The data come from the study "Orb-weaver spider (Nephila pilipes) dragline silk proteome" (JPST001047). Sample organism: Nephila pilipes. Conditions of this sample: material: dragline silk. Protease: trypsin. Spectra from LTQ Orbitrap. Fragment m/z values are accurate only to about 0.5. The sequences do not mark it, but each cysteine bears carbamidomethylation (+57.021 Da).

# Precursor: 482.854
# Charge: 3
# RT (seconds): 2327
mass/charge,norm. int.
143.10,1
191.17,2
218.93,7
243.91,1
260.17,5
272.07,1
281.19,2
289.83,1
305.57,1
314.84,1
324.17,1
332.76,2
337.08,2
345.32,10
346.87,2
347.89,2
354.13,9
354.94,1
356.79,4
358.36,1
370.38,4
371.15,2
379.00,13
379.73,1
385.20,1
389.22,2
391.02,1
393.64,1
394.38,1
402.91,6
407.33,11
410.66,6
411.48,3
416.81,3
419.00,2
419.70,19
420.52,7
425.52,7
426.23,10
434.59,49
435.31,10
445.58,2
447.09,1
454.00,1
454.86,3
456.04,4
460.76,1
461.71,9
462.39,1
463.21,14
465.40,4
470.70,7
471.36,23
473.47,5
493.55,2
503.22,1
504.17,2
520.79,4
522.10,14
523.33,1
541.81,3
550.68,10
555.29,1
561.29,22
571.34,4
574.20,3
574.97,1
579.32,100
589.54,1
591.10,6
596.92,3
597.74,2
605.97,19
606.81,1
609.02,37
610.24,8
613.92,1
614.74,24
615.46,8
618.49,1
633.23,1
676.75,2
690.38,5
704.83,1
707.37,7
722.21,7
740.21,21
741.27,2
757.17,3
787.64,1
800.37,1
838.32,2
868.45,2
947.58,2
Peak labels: 407.33: y3, 522.10: y4, 579.32: y5, 707.37: y6, 354.13: y6++, 838.32: y7, 419.70: y7++, 550.68: y9++, 614.74: y10++, 218.93: b2, 609.02: b5, 740.21: b6, 434.59: b7++, 463.21: b8++, 520.79: b9++, 504.17: y4-H2O, 345.32: y6-H2O++, 591.10: b5-H2O, 741.27: b6 isotope
Matches: {"SMQDM[+15.9949]MQGDTMR": 0.98}
Calculated mass: 1445.5407 Da
Source protein: Major ampullate spidroin 3C variant 1 (MaSp3C1, A0A8X6USJ2)
Position in protein: 23-34
Neutral mass: 1445.540 Da
Stretches of unproven order: S1-M2, D4-M5, T10-R12